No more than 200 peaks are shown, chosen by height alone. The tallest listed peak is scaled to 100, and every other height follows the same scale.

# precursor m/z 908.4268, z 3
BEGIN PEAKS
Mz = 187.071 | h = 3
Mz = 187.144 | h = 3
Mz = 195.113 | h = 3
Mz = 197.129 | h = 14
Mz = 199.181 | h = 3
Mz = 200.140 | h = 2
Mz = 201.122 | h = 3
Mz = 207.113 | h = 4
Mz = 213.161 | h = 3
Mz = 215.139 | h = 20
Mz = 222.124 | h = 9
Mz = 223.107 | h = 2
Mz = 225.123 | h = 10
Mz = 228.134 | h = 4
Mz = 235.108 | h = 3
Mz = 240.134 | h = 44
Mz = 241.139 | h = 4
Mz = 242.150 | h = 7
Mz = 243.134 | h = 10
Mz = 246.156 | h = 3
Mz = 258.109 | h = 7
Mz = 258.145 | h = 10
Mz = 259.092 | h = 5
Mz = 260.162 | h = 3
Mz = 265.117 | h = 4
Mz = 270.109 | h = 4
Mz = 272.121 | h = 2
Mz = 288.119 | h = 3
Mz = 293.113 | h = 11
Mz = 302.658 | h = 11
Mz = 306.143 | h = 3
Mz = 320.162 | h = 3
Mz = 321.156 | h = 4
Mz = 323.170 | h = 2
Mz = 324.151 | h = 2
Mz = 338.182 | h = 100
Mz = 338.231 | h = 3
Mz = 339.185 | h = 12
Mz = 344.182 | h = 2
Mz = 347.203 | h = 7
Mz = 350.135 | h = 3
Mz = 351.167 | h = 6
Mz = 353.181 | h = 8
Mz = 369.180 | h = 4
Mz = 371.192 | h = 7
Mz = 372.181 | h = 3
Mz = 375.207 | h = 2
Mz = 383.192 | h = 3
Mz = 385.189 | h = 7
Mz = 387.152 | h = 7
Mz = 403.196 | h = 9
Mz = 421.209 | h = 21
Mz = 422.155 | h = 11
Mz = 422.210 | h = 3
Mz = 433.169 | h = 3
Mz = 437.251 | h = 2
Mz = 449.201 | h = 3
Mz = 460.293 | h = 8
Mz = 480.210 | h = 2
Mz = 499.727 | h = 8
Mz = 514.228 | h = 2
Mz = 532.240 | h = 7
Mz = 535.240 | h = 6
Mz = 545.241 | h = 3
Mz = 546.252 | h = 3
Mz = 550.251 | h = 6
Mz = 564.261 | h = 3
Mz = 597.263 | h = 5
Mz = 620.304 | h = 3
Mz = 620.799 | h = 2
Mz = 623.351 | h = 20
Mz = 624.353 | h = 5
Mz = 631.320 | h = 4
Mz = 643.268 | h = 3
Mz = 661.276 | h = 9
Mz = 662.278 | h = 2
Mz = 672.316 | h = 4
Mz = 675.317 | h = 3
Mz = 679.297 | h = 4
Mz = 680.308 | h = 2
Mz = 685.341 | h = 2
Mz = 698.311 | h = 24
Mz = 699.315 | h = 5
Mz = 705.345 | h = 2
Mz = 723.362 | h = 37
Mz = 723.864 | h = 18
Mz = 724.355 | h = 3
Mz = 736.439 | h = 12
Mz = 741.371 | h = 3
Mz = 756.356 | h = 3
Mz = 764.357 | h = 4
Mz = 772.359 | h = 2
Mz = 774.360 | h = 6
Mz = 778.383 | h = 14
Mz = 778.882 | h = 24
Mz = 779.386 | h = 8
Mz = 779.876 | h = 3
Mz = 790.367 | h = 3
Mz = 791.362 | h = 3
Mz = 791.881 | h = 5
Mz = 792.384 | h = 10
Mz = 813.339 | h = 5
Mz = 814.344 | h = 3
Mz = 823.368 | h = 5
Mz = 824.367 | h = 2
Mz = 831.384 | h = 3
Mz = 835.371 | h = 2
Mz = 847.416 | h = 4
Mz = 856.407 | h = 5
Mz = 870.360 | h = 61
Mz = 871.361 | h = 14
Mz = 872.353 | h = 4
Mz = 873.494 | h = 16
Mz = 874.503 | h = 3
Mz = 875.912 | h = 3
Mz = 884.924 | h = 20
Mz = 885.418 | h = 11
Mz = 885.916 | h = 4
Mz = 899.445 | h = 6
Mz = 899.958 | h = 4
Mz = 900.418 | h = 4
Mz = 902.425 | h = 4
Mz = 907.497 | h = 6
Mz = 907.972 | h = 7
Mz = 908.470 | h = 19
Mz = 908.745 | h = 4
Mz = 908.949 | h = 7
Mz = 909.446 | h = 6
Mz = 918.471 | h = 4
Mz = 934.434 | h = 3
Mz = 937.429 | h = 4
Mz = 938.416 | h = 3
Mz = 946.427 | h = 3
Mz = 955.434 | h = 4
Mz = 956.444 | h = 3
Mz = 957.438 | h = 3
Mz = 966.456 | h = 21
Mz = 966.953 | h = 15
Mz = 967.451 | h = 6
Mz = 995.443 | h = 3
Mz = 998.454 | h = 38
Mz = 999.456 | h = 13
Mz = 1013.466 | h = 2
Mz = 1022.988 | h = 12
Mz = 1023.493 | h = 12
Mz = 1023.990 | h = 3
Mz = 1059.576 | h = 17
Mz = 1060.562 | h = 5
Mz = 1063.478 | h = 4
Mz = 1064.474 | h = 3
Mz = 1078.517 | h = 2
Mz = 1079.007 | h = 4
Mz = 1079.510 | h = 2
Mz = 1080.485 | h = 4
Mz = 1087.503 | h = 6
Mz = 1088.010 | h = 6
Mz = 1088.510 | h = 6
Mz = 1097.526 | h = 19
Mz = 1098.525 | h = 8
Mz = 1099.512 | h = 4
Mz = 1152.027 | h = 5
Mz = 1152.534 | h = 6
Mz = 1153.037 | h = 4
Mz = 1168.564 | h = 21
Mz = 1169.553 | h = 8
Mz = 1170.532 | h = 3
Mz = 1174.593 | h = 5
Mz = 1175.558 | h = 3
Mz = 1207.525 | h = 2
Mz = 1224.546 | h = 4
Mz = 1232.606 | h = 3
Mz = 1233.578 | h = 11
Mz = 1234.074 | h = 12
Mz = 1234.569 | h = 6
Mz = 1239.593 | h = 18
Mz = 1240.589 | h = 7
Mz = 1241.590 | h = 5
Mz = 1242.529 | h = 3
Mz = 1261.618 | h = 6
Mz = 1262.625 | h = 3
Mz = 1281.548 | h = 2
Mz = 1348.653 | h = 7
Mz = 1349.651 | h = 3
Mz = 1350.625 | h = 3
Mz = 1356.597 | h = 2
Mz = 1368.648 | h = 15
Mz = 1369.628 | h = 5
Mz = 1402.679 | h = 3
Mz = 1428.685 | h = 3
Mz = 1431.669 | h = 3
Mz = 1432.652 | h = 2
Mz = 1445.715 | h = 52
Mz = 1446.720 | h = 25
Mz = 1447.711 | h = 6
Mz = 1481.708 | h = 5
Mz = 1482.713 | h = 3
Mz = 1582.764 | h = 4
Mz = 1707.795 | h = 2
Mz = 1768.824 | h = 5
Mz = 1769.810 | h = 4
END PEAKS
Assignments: 338.182 y2, 597.263 y5, 698.311 y6, 813.339 y7, 870.360 y8, 998.454 y9, 499.727 y9 2+, 1097.526 y10, 1168.564 y11, 1239.593 y12, 620.304 y12 2+, 1368.648 y13, 1481.708 y14, 741.371 y14 2+, 1582.764 y15, 791.881 y15 2+, 856.407 y16 2+, 1768.824 y17, 884.924 y17 2+, 966.456 y18 2+, 1022.988 y19 2+, 1087.503 y20 2+, 1152.027 y21 2+, 1233.578 y22 2+, 258.145 b2, 421.209 b3, 550.251 b4, 679.297 b5, 792.384 b6, 955.434 b7, 1242.529 b10, 1013.466 b18 2+, 321.156 y2-NH3, 1080.485 y10-NH3, 1350.625 y13-H2O, 847.416 y16-H2O 2+, 875.912 y17-H2O 2+, 957.438 y18-H2O 2+, 1078.517 y20-H2O 2+, 1079.007 y20-NH3 2+, 240.134 b2-H2O, 403.196 b3-H2O, 532.240 b4-H2O, 661.276 b5-H2O, 774.360 b6-H2O, 937.429 b7-H2O, 938.416 b7-NH3, 995.443 b8-NH3, 1224.546 b10-H2O, 1707.795 b15-H2O, 918.471 b16-H2O 2+, 902.425 p-H2O 3+, 187.071 internal GE, 187.144 internal TL-CO, 197.129 internal TL-H2O, 215.139 internal TL, 242.150 internal AAV, 259.092 internal EE, 265.117 internal YE-CO, 270.109 internal GET-H2O, 288.119 internal GET, 293.113 internal YE, 344.182 internal ETL, 350.135 internal YGE, 422.155 internal YEE, 535.240 internal YEEL, 241.139 b2-H2O M+1, 339.185 y2 M+1, 422.210 b3 M+1, 662.278 b5-H2O M+1, 699.315 y6 M+1, 814.344 y7 M+1, 871.361 y8 M+1, 885.418 y17 2+ M+1, 885.916 y17 2+ M+2, 956.444 b7 M+1, 966.953 y18 2+ M+1, 967.451 y18 2+ M+2, 999.456 y9 M+1, 1023.493 y19 2+ M+1, 1023.990 y19 2+ M+2, 1079.510 y20-NH3 2+ M+1, 1088.010 y20 2+ M+1, 1088.510 y20 2+ M+2, 1098.525 y10 M+1, 1152.534 y21 2+ M+1, 1153.037 y21 2+ M+2, 1234.074 y22 2+ M+1, 1234.569 y22 2+ M+2, 1240.589 y12 M+1, 1241.590 y12 M+2, 1482.713 y14 M+1
Putative peptide: EKYEELYGETLEAAVKGDTSGDYR, 99%
Calculated mass: 2722.2610 Da
Intensity explained: 58%
Cleavages seen: 19 of 23
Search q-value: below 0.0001
Source protein: Annexin (EmuJ_000925300, A0A068YE52)
Protein positions: 330-353
Stretches of unproven order: E1-K2, S20-D22, Y23-R24
Likely interfering peptide: ELQPSSDWHIYLTAR [z=2] - 243.134 b2, 246.156 y2, 347.203 y3, 371.192 b3, 623.351 y5, 736.439 y6, 873.494 y7, 1059.576 y8, 1174.593 y9, 1445.715 y12

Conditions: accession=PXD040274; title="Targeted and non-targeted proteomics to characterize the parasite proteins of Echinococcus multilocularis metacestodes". Sample origin: Echinococcus multilocularis. Recorded for this sample: material: metacestode vesicle tissue; method: nanoLC C18, Q Exactive, data-dependent label-free. The peptides come from proteins digested with trypsin. The technique used to fragment the peptides was HCD.